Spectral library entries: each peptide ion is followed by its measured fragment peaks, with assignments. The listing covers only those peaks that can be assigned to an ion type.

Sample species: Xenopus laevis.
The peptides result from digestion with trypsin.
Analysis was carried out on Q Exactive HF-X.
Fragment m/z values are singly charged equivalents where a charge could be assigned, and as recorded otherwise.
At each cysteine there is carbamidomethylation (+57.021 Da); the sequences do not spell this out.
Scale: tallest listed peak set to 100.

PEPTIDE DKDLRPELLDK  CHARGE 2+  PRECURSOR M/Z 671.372
129.102 | 21.4 "y1-H2O"; 130.086 | 8.0 "y1-NH3"; 147.113 | 17.8 "y1"; 226.118 | 4.1 "b2-H2O"; 244.129 | 3.4 "b2"; 262.139 | 13.3 "y2"; 359.155 | 3.6 "b3"; 375.223 | 2.5 "y3"; 484.264 | 2.1 "b8 2+"; 492.295 | 6.5 "y8 2+";
598.317 | 1.7 "b10 2+"; 605.347 | 1.9 "y10-NH3 2+"; 628.340 | 5.3 "b5"; 662.861 | 3.4 "p-NH3 2+"; 854.435 | 4.4 "b7"; 967.520 | 3.3 "b8"; 983.584 | 2.9 "y8"; 1052.605 | 4.7 "a9"; 1080.600 | 10.9 "b9"; 1098.616 | 2.9 "y9";
1195.633 | 13.4 "b10"; 1226.713 | 9.7 "y10"; 1341.738 | 100.0 "p"
Assignment confidence: 99%